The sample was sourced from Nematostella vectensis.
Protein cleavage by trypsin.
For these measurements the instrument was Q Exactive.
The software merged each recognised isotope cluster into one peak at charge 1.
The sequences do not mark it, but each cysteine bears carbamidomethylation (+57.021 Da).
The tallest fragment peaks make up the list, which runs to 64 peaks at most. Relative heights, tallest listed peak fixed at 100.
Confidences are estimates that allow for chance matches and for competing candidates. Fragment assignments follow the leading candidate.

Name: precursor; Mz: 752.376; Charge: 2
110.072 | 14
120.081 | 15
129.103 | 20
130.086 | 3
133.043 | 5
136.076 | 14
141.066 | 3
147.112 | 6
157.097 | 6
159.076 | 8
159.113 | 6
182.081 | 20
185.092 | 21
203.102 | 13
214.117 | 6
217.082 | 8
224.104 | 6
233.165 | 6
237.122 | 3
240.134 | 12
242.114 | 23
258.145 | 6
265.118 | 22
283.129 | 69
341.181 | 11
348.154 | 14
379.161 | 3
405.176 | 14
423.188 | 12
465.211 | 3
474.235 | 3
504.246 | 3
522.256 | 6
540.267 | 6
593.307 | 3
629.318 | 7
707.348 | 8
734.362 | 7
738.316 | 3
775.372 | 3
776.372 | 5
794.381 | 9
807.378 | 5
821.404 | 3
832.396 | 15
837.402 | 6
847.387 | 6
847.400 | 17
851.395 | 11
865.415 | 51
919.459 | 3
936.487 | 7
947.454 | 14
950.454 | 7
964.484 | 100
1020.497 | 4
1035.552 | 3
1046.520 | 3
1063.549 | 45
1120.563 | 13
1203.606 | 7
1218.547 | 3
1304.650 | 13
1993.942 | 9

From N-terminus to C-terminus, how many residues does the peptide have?
It contains 14 residues.

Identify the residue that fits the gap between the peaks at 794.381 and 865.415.
The separation is 71.034, consistent with alanine (A) at residue mass 71.037.

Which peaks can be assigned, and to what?
110.072 [imm H], 129.103 [internal VG-CO], 136.076 [imm Y], 141.066 [internal SA-H2O], 157.097 [internal VG], 159.076 [internal SA], 182.081 [y1], 185.092 [internal TT-H2O], 203.102 [internal TT], 240.134 [internal SAV-H2O], 258.145 [internal SAV], 265.118 [y2-H2O], 283.129 [y2], 423.188 [y4-H2O], 474.235 [b9-NH3^2], 522.256 [y5-H2O], 540.267 [y5], 593.307 [b5], 707.348 [b6], 776.372 [b7-H2O], 794.381 [b7], 847.400 [b8-H2O], 865.415 [b8], 936.487 [a9], 947.454 [b9-NH3], 964.484 [b9], 1035.552 [a10], 1046.520 [b10-NH3], 1063.549 [b10], 1203.606 [b12-H2O], 1304.650 [b13-H2O]

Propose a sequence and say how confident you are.
1) LLDHNNSAVVGTTY - 99%

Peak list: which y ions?
y1, y2 and y5.

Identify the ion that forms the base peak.
At m/z 964.484: b9, corresponding to the first 9 residues (LLDHNNSAV), charge 1+.